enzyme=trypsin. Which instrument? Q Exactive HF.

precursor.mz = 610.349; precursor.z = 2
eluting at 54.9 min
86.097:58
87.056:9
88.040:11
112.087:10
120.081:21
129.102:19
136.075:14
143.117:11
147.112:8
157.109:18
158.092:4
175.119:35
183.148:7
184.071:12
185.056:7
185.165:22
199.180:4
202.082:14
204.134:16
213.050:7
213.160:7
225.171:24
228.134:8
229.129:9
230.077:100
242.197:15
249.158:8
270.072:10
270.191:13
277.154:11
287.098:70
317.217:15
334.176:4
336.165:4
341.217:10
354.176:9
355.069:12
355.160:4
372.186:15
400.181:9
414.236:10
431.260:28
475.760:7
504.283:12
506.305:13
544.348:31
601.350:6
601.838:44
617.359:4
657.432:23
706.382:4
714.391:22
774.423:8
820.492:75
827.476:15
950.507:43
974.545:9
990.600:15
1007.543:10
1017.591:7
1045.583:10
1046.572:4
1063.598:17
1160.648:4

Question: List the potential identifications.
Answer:
  RIPFAELFAR (very strong)

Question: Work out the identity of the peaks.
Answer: imm(L/I) at 86.097, imm(R-NH3) at 112.087, imm(F) at 120.081, y1-H2O at 157.109, y1-NH3 at 158.092, y1 at 175.119, y2-NH3 at 229.129, a2 at 242.197, b2 at 270.191, b7(2+) at 414.236, y8(2+) at 475.760, y4 at 506.305, precursor-H2O(2+) at 601.350, precursor-NH3(2+) at 601.838, y6 at 706.382, b6 at 714.391, b7 at 827.476, y8 at 950.507, b8 at 974.545, a9 at 1017.591, b9 at 1045.583, y9-NH3 at 1046.572, y9 at 1063.598
Further peaks fit a co-eluting peptide: NDGIYIINLGK [z=2] - y1 at 147.112, y2 at 204.134, b2 at 230.077, b3 at 287.098, y3 at 317.217, b4 at 400.181, y4 at 431.260, y5 at 544.348, y6 at 657.432, y7 at 820.492, y9 at 990.600